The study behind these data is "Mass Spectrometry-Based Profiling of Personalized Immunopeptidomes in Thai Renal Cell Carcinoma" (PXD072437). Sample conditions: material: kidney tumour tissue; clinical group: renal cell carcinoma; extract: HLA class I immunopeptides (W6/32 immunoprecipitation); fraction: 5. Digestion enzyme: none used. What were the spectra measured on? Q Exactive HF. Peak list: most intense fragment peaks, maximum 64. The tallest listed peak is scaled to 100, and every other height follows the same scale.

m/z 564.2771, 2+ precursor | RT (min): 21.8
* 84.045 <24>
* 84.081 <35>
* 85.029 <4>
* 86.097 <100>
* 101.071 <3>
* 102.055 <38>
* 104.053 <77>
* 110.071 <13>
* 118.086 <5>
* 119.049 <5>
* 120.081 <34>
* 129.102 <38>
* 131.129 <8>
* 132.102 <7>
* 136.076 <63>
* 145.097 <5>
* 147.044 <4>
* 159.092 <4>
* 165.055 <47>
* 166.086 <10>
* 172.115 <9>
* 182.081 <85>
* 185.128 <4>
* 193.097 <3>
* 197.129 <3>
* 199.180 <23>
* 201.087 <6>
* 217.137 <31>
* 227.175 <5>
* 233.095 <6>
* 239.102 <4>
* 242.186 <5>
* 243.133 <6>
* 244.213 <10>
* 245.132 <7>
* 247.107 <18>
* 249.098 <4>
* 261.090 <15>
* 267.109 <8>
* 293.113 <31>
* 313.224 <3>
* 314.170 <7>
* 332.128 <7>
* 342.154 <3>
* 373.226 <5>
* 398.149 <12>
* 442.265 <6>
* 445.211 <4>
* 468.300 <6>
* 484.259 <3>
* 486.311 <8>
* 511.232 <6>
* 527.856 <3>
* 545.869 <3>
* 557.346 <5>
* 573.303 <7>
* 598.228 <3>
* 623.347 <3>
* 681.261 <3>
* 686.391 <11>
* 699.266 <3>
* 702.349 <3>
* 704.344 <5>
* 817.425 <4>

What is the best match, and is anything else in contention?
MLKIAEMEY
Confidence: firm, 99%

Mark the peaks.
84.045: imm E-H2O
84.081: imm K-NH3
86.097: imm L/I
102.055: imm E
104.053: imm M
136.076: imm Y
182.081: y1
185.128: int. IA
201.087: int. AE
217.137: a2
233.095: int. EM-CO
242.186: int. LK
245.132: b2
261.090: int. EM
293.113: y2-H2O
313.224: int. KIA
314.170: int. IAE
332.128: int. AEM
373.226: b3
442.265: int. KIAE
445.211: int. IAEM
468.300: b4-H2O
486.311: b4
557.346: b5
686.391: b6
817.425: b7

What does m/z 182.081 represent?
m/z 182.081 = y1; the last residue (Y), charge 1+.